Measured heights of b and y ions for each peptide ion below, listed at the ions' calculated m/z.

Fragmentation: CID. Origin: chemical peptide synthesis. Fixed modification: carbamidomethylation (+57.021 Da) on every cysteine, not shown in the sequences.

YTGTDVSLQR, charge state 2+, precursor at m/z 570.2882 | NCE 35
175.119/30 <y1>
265.118/220 <b2>
303.178/120 <y2>
416.262/110 <y3>
423.187/60 <b4>
438.233/50 <y8(2+)>
488.757/90 <y9(2+)>
503.294/360 <y4>
538.214/300 <b5>
602.362/290 <y5>
637.283/90 <b6>
717.389/210 <y6>
724.315/50 <b7>
818.437/80 <y7>
837.399/50 <b8>
875.458/999 <y8>
965.457/20 <b9>
976.506/60 <y9>

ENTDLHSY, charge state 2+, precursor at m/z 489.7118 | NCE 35
182.081/529 <y1>
244.093/180 <b2>
269.113/779 <y2>
345.140/10 <b3>
355.659/40 <b6(2+)>
368.169/130 <y6(2+)>
399.175/340 <b7(2+)>
425.190/20 <y7(2+)>
460.167/20 <b4>
634.283/30 <y5>
710.310/999 <b6>
797.342/749 <b7>

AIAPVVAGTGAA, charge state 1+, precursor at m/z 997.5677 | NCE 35
447.220/30 <y6>
452.287/20 <b5>
546.288/80 <y7>
551.355/130 <b6>
622.392/200 <b7>
679.414/100 <b8>
742.409/549 <y9>
780.461/270 <b9>
813.446/220 <y10>
837.483/270 <b10>
908.520/999 <b11>

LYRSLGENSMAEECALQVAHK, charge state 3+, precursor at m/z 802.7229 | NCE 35
284.172/227 <y2>
291.672/23 <y5(2+)>
317.190/68 <b5(2+)>
348.214/68 <y6(2+)>
355.209/340 <y3>
383.732/91 <y7(2+)>
410.222/68 <b7(2+)>
433.256/159 <b3>
454.277/500 <y4>
463.747/159 <y8(2+)>
467.243/91 <b8(2+)>
510.759/318 <b9(2+)>
520.288/182 <b4>
528.269/159 <y9(2+)>
576.279/91 <b10(2+)>
582.336/613 <y5>
592.790/204 <y10(2+)>
611.798/182 <b11(2+)>
628.309/340 <y11(2+)>
633.372/295 <b5>
676.319/159 <b12(2+)>
690.393/295 <b6>
693.829/182 <y12(2+)>
695.420/704 <y6>
737.345/409 <y13(2+)>
740.840/318 <b13(2+)>
766.457/931 <y7>
794.366/477 <y14(2+)>
819.436/295 <b7>
820.856/227 <b14(2+)>
856.374/272 <b15(2+)>
858.888/136 <y15(2+)>
887.398/204 <y16(2+)>
912.916/227 <b16(2+)>
926.488/999 <y8>
933.479/908 <b8>
943.940/91 <y17(2+)>
976.946/159 <b17(2+)>
987.456/250 <y18(2+)>
1020.511/704 <b9>
1026.480/386 <b18(2+)>
1055.530/795 <y9>
1061.998/159 <b19(2+)>
1065.507/114 <y19(2+)>
1130.528/999 <b20(2+)>
1147.039/45 <y20(2+)>
1151.551/431 <b10>
1184.573/477 <y10>
1222.589/477 <b11>
1255.610/545 <y11>
1351.631/227 <b12>
1473.682/45 <y13>
1480.674/114 <b13>
1711.741/45 <b15>

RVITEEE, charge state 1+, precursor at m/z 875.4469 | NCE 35
256.177/30 <b2>
369.261/90 <b3>
470.309/80 <b4>
507.193/10 <y4>
599.351/719 <b5>
620.277/20 <y5>
728.394/999 <b6>

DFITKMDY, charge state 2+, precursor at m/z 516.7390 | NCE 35
182.081/130 <y1>
263.103/649 <b2>
297.108/60 <y2>
376.187/290 <b3>
385.691/70 <y6(2+)>
426.202/30 <b7(2+)>
428.149/50 <y3>
459.225/40 <y7(2+)>
477.234/90 <b4>
556.244/130 <y4>
605.329/30 <b5>
657.291/909 <y5>
736.370/80 <b6>
770.375/999 <y6>
851.397/200 <b7>

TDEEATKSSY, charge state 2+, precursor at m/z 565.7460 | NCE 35
182.081/430 <y1>
217.082/420 <b2>
269.113/300 <y2>
328.666/30 <y6(2+)>
346.124/240 <b3>
356.145/220 <y3>
388.177/20 <b7(2+)>
431.693/40 <b8(2+)>
457.709/420 <y8(2+)>
475.167/599 <b4>
484.240/749 <y4>
515.222/40 <y9(2+)>
546.204/400 <b5>
585.288/849 <y5>
647.252/360 <b6>
656.325/999 <y6>
775.347/330 <b7>
785.368/519 <y7>
862.379/450 <b8>
914.410/669 <y8>
949.411/899 <b9>
1029.437/30 <y9>

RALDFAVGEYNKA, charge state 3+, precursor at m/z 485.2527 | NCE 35
171.118/10 <b3(2+)>
218.150/20 <y2>
228.146/10 <b2>
302.166/10 <b5(2+)>
312.653/20 <y5(2+)>
332.193/90 <y3>
337.685/200 <b6(2+)>
341.230/260 <b3>
387.219/999 <b7(2+)>
390.698/300 <y7(2+)>
415.730/290 <b8(2+)>
426.217/60 <y8(2+)>
456.257/110 <b4>
495.256/190 <y4>
499.751/20 <y9(2+)>
557.264/20 <y10(2+)>
561.783/50 <b10(2+)>
603.325/110 <b5>
613.806/50 <y11(2+)>
618.804/70 <b11(2+)>
624.299/130 <y5>
649.325/30 <y12(2+)>
674.362/929 <b6>
681.320/589 <y6>
682.852/719 <b12(2+)>
773.430/200 <b7>
780.389/90 <y7>
830.452/20 <b8>
959.495/20 <b9>

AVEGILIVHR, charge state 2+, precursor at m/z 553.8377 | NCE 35
171.113/80 <b2>
175.119/100 <y1>
300.155/70 <b3>
312.178/230 <y2>
319.211/30 <y5(2+)>
357.177/150 <b4>
375.753/20 <y6(2+)>
404.264/170 <y7(2+)>
411.246/549 <y3>
466.782/70 <b9(2+)>
468.785/699 <y8(2+)>
470.261/230 <b5>
518.319/170 <y9(2+)>
524.330/619 <y4>
583.345/220 <b6>
637.414/999 <y5>
696.429/140 <b7>
750.498/110 <y6>
795.497/80 <b8>
807.520/330 <y7>
932.556/120 <b9>
936.562/310 <y8>

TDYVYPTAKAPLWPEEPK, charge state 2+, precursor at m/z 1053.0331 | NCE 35
380.145/110 <b3>
479.214/80 <b4>
597.830/40 <y10(2+)>
599.304/450 <y5>
642.277/70 <b5>
732.398/340 <y13(2+)>
739.330/10 <b6>
753.885/10 <b13(2+)>
785.383/130 <y6>
813.930/310 <y14(2+)>
863.464/70 <y15(2+)>
866.933/70 <b15(2+)>
898.467/10 <y7>
911.415/90 <b8>
931.454/10 <b16(2+)>
944.996/649 <y16(2+)>
995.520/490 <y8>
1039.510/10 <b9>
1066.557/290 <y9>
1110.547/210 <b10>
1194.652/200 <y10>
1265.689/90 <y11>
1320.683/90 <b12>
1366.737/80 <y12>
1463.789/999 <y13>
1506.763/280 <b13>
1626.853/150 <y14>
1732.858/50 <b15>
1861.901/170 <b16>

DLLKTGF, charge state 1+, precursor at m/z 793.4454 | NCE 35
229.118/90 <b2>
324.155/50 <y3>
342.202/420 <b3>
452.250/569 <y4>
470.297/410 <b4>
565.334/320 <y5>
571.345/999 <b5>
628.366/729 <b6>
678.419/240 <y6>

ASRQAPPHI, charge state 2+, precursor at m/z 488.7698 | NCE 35
269.161/60 <y2>
306.167/80 <b6(2+)>
315.178/20 <b3>
331.685/10 <y6(2+)>
354.693/150 <b7(2+)>
366.214/60 <y3>
409.735/709 <y7(2+)>
423.222/999 <b8(2+)>
443.236/40 <b4>
463.266/250 <y4>
514.273/290 <b5>
534.303/10 <y5>
611.326/90 <b6>
708.379/30 <b7>
845.438/10 <b8>